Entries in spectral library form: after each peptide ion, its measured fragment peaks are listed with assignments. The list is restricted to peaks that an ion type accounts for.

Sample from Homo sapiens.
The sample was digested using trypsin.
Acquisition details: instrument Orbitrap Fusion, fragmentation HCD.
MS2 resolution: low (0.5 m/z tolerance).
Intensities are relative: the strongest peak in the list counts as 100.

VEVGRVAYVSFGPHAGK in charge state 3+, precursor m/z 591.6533
mz=129.13, relInt=16.8, assignment=y1-H2O
mz=136.06, relInt=22.0, assignment=immonium Y
mz=147.20, relInt=8.1, assignment=y1
mz=201.15, relInt=33.1, assignment=a2
mz=229.16, relInt=30.1, assignment=b2
mz=275.22, relInt=10.6, assignment=y3
mz=283.84, relInt=9.7, assignment=y6^2
mz=356.47, relInt=9.3, assignment=b7^2
mz=357.31, relInt=11.0, assignment=y7^2 or a4
mz=400.92, relInt=8.4, assignment=y8^2
mz=412.34, relInt=7.5, assignment=y4
mz=509.31, relInt=18.4, assignment=y5
mz=566.32, relInt=31.4, assignment=y6
mz=711.48, relInt=34.9, assignment=b7
mz=713.47, relInt=30.8, assignment=y7
mz=723.68, relInt=25.5, assignment=y14^2
mz=773.20, relInt=100.0, assignment=y15^2
mz=800.45, relInt=63.0, assignment=y8
mz=801.47, relInt=34.8, assignment=y8 isotope
mz=837.76, relInt=61.7, assignment=y16^2
mz=874.56, relInt=56.7, assignment=b8
mz=875.56, relInt=32.6, assignment=b8 isotope
mz=973.56, relInt=13.9, assignment=b9
mz=974.59, relInt=8.1, assignment=b9 isotope
mz=1060.65, relInt=10.3, assignment=b10
Reliability: confident, 99%